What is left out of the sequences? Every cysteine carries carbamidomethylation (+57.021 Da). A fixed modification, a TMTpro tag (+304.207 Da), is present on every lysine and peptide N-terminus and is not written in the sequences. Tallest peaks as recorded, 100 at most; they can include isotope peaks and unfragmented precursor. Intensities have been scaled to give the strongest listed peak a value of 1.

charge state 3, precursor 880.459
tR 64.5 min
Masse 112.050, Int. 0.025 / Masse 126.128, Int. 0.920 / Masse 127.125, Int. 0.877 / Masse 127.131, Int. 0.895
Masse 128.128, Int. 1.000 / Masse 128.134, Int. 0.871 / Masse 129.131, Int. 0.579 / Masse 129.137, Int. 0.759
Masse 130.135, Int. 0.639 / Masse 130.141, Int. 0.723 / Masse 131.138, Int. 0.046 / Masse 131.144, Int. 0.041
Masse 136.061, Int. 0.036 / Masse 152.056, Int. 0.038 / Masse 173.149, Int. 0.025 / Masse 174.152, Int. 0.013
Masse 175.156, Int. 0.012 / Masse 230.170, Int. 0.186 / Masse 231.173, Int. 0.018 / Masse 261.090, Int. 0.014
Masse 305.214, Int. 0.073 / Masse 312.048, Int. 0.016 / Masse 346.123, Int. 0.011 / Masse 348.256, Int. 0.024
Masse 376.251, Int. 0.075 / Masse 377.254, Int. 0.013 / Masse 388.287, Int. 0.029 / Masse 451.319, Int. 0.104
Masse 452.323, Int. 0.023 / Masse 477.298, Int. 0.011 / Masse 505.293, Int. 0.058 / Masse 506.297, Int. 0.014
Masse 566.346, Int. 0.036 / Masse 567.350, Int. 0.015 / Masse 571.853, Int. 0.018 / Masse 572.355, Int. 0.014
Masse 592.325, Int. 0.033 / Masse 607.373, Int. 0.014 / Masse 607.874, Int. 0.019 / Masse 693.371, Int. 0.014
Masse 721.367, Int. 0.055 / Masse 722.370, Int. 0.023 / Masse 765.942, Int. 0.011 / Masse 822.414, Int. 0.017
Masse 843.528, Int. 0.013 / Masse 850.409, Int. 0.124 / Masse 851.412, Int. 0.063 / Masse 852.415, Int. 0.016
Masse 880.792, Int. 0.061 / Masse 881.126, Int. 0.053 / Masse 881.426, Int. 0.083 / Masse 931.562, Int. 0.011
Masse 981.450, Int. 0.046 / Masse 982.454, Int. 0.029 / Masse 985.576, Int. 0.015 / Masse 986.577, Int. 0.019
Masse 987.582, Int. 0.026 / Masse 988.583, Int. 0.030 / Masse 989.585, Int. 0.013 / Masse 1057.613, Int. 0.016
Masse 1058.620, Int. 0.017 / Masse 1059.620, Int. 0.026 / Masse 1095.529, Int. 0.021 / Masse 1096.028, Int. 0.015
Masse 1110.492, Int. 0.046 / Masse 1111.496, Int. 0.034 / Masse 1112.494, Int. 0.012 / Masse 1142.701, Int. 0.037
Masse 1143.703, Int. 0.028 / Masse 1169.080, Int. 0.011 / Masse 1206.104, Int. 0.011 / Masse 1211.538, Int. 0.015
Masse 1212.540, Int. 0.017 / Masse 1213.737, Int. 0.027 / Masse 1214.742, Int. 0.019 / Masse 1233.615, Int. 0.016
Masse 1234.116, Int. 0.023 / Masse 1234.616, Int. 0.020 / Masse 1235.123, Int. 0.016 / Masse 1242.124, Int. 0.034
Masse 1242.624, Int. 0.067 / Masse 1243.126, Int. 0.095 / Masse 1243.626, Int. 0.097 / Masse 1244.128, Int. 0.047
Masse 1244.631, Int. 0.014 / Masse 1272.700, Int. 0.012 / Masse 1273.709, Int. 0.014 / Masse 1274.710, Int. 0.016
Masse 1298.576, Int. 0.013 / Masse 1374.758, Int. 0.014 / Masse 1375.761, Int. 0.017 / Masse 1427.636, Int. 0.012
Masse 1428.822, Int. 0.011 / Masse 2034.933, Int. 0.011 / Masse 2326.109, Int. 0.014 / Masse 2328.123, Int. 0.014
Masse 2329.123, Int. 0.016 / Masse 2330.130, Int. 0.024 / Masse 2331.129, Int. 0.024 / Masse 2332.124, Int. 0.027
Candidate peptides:
* AESEEMETSQAGSKDK	almost certain, 99%
Molecular formula: C91[13C]21H186N22[15N]6O41S; Calculated mass: 2638.3578 Da; Share of listed intensity explained: 85%; Cleavages seen: 13 of 15; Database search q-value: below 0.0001; Protein's organism: Homo sapiens; Precursor neutral mass: 2638.355 Da; Residues whose order the peaks leave open: G12-K14
Matched peaks: 126.128: tag reporter; 127.125: tag reporter; 127.131: tag reporter; 128.128: tag reporter; 128.134: tag reporter; 129.131: tag reporter; 129.137: tag reporter; 130.135: tag reporter; 130.141: tag reporter; 131.138: tag reporter; 131.144: tag reporter; 261.090: internal EM; 305.214: whole tag; 346.123: internal ESE; 348.256: a1; 376.251: b1; 377.254: b1+i; 451.319: y1; 452.323: y1+i; 477.298: a2; 505.293: b2; 506.297: b2+i; 566.346: y2; 567.350: y2+i; 571.853: y5(2+); 572.355: y5(2+)+i; 592.325: b3; 607.373: y6(2+); 607.874: y6(2+)+i; 693.371: a4; 721.367: b4; 722.370: b4+i; 822.414: a5; 850.409: b5; 851.412: b5+i; 852.415: b5+2i; 981.450: b6; 982.454: b6+i; 1110.492: b7; 1111.496: b7+i; 1112.494: b7+2i; 1142.701: y5; 1143.703: y5+i; 1211.538: b8; 1212.540: b8+i; 1213.737: y6; 1214.742: y6+i; 1298.576: b9; 1428.822: y8

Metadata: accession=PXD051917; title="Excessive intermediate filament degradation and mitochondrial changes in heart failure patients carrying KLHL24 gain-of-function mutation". Source species: Homo sapiens. Proteins were cut into peptides with trypsin. Acquired on Orbitrap Exploris 480 with HCD.